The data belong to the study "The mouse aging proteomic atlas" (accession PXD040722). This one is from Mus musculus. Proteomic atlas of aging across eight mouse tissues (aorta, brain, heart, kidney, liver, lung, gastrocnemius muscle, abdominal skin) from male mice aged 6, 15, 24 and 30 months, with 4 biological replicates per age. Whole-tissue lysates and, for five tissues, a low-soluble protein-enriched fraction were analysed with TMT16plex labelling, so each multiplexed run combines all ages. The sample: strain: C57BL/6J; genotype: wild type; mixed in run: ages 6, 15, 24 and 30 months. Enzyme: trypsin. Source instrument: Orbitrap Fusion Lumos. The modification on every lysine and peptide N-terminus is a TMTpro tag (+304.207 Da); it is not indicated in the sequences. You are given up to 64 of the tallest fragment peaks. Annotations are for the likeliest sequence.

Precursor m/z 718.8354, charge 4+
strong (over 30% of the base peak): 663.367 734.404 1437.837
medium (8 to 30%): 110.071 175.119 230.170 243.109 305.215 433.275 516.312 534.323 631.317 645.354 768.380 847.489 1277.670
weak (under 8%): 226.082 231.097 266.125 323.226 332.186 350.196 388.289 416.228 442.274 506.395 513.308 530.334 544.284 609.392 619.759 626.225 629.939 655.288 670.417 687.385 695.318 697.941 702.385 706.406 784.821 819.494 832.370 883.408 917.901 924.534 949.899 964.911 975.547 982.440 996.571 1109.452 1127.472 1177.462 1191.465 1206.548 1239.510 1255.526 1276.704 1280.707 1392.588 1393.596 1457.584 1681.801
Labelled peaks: 175.12 y1 +R, 695.32 y6, 832.37 y7 +H, 1191.47 y10 +EDD, 433.28 b1 +Q, 534.32 b2 +T, 663.37 b3 +E, 734.40 b4 +A, 847.49 b5 +L, 975.55 b6 +Q, 416.23 y4-64, 544.28 y5-64, 631.32 y6-64, 768.38 y7-64, 883.41 y8-64, 1127.47 y10-64, 1392.59 y12-64, 516.31 b2-18, 645.35 b3-18, 706.41 a4, 819.49 a5, 110.07 immonium H, 305.22 cleaved tag
Rank 1: QTEALQNQAQHQEDDHSQM(+15.99)GTR (90%)
Calculated monoisotopic mass: 2871.3127 Da